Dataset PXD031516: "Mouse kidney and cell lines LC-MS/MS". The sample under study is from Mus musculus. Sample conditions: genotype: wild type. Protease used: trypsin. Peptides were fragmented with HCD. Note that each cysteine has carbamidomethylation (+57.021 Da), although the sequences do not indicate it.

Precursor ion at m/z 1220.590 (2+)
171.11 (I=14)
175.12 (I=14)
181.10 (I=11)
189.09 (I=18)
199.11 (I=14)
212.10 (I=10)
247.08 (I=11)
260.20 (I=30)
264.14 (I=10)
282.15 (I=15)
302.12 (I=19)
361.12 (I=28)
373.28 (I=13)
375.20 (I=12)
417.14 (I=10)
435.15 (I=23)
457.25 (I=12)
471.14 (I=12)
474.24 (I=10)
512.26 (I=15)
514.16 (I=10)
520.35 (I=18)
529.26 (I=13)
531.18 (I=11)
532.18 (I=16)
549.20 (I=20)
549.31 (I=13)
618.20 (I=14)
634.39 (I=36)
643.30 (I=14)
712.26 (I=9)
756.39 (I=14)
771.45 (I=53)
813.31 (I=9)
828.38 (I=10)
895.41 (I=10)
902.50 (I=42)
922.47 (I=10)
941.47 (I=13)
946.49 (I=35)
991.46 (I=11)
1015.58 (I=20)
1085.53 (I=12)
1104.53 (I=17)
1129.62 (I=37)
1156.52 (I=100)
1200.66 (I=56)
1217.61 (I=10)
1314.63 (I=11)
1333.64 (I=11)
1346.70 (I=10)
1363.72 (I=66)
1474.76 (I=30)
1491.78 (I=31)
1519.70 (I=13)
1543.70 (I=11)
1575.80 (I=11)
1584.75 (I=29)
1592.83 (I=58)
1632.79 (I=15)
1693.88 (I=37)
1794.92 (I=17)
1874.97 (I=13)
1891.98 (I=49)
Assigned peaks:
mz,ion
260.20,y2 +LK
373.28,y3 +I
520.35,y4 +F
634.39,y5 +N
771.45,y6 +H
902.50,y7 +M
1015.58,y8 +L
1129.62,y9 +N
1200.66,y10 +A
1363.72,y11 +Y
1491.78,y12 +Q
1592.83,y13 +T
1693.88,y14 +T
1794.92,y15 +T
1891.98,y16 +P
946.49,y16²⁺
189.09,b2 +ST
435.15,b4 +MD
549.20,b5 +N
1346.70,y11-NH3
1474.76,y12-NH3
1575.80,y13-NH3
302.12,b3-H2O
417.14,b4-H2O
531.18,b5-H2O
532.18,b5-NH3
171.11,PT-CO internal
181.10,PT-H2O internal
199.11,PT internal
212.10,NP internal
247.08,MD internal
361.12,MDN internal
375.20,NFI internal
512.26,HNFI internal
529.26,PTTTQ internal
Peptide: STMDNPTTTQYANLMHNFILK
Probability: 99%
Monoisotopic mass: 2439.1563 Da | Bond coverage: 17 of 20